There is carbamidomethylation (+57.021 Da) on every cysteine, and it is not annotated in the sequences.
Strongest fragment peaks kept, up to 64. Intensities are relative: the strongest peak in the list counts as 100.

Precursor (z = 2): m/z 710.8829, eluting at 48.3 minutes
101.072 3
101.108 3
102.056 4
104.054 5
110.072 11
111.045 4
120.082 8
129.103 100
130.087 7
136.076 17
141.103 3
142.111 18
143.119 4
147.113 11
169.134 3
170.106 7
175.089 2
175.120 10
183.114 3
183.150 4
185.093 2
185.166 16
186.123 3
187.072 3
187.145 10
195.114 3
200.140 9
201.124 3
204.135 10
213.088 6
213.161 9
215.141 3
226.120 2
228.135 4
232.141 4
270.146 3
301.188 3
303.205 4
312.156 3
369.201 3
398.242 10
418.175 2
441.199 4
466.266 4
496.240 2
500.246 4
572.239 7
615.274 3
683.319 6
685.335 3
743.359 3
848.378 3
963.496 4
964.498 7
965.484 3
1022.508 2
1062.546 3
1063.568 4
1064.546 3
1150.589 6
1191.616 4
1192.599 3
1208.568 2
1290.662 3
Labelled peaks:
147.113  y1
204.135  y2
303.205  y3
466.266  y4
1150.589  y10
129.103  y1-H2O
130.087  y1-NH3
186.123  y2-H2O
101.108  imm K
102.056  imm E
104.054  imm M
136.076  imm Y
Best hit: AAKPDVEMIYVGK, good, 90%
Elemental formula: C64H105N15O19S
Calculated mass: 1419.7432 Da
Precursor error: +5.7 ppm
Explained intensity: 41%
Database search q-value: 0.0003
Neutral mass: 1419.751 Da

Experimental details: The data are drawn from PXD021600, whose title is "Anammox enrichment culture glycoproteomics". The study's record names Candidatus Kuenenia stuttgartensis and Candidatus Brocadia sapporoensis. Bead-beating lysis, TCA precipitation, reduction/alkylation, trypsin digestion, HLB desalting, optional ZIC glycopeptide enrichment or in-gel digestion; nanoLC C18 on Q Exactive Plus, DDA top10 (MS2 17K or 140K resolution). Sample details: material: enrichment culture biomass. Cleaved with trypsin. Fragmentation type: HCD.